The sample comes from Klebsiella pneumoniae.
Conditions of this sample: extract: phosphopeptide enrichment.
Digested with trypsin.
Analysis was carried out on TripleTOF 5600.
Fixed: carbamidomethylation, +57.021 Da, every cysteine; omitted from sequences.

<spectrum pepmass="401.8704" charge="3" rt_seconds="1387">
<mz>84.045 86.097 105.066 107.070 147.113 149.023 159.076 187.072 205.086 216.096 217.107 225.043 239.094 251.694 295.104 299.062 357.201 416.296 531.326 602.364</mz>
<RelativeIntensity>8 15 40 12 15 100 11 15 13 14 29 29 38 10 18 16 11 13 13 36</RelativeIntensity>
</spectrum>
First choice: SQADAEADRLK
ID confidence: 0.99
Modifications: none
Elemental formula: C48H82N16O20
Calculated monoisotopic mass: 1202.5891 Da
Error: +0.2 ppm
Bond coverage: 5 of 10
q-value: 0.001
Observed mass: 1202.589 Da
Stretches of unproven order: S1-Q2, A3-E6, R9-L10
Assignments: imm(E-H2O) = 84.045, imm(L/I) = 86.097, y(1) = 147.113, b(2) = 216.096, y(6)-H2O^2+ = 357.201, y(3) = 416.296, y(4) = 531.326, y(5) = 602.364